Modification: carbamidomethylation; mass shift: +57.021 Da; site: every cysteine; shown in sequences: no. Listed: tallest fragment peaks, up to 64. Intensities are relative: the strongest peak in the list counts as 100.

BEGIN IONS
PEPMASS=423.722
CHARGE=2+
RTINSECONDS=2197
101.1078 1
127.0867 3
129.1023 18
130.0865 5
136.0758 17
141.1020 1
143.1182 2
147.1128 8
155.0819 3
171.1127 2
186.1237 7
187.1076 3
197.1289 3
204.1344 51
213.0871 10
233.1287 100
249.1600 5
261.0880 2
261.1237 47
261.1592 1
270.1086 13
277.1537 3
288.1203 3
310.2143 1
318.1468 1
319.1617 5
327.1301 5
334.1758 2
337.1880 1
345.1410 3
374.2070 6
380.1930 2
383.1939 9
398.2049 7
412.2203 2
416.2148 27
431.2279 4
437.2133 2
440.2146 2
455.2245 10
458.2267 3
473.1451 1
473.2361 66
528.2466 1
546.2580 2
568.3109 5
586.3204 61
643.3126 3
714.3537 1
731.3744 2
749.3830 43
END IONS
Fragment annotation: K immonium (101.11); int(GP-CO) (127.09); y1-H2O (129.10); y1-NH3 (130.09); Y immonium (136.08); int(LG-CO) (143.12); y1 (147.11); int(GP) (155.08); int(LG) (171.11); y2-H2O (186.12); y2-NH3 (187.11); y2 (204.13); int(PD) (213.09); a2 (233.13); int(YL-CO) (249.16); b2 (261.12); int(GPD) (270.11); int(YL) (277.15); y3 (319.16); int(GPDG) (327.13); int(YLG) (334.18); b3 (374.21); int(LGPD) (383.19); y4-H2O (398.20); y4 (416.21); b4 (431.23); y5-H2O (455.22); y5 (473.24); y6-H2O (568.31); y6 (586.32); b6 (643.31); y7-H2O (731.37); y7 (749.38)
Possible identities:
  PYLGPDGK 0.99
Share of listed intensity explained: 94%
Backbone bonds with an ion: 7 of 7
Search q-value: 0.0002
Peptide ends: one end was not made by the enzyme
Stretches of unproven order: none

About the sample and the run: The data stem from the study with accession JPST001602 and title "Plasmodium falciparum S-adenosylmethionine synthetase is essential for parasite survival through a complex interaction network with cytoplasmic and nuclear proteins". The sample: organism: Plasmodium falciparum; strain: NF54; extract: streptavidin pull-down of biotinylated proteins; method: nanoLC-MS/MS Orbitrap Exploris 480 DDA positive mode. Proteolytic enzyme: trypsin. Ions fragmented via HCD.